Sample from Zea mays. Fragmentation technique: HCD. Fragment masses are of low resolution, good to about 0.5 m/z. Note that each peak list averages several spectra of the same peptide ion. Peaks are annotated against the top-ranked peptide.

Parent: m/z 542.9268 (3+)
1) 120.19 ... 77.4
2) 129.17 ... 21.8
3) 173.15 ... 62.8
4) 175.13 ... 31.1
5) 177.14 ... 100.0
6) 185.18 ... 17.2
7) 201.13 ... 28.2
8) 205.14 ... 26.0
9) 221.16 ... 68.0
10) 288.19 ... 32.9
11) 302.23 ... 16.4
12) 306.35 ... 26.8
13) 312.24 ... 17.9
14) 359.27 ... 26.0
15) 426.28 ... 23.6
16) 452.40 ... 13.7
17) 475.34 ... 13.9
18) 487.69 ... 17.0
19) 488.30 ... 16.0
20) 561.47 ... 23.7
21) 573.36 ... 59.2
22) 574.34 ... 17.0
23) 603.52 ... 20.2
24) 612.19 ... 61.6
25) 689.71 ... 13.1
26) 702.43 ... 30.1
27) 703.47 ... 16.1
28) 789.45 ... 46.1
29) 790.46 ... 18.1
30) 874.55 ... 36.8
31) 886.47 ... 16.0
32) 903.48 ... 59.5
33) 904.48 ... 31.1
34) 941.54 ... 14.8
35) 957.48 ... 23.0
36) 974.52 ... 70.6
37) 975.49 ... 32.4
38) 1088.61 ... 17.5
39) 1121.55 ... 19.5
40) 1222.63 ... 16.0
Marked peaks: 120.19 immonium F, 175.13 y1, 177.14 a2, 205.14 b2, 288.19 b3-H2O, 302.23 y7+++, 306.35 b3, 312.24 y2, 426.28 y3, 452.40 y7++, 475.34 y12+++, 487.69 y8++, 561.47 y9++, 573.36 y4, 574.34 y4 isotope, 612.19 y10++, 702.43 y5, 703.47 y5 isotope, 789.45 y6, 790.46 y6 isotope, 886.47 y7-NH3, 903.48 y7, 904.48 y7 isotope, 957.48 y8-NH3, 974.52 y8, 975.49 y8 isotope, 1121.55 y9, 1222.63 y10
Top candidate: GFTVTFANSEFNHR - near certain
Chemical formula: C73H103N21O22; Calculated monoisotopic mass: 1625.7587 Da; Intensity explained: 73%; Bonds covered: 12 of 13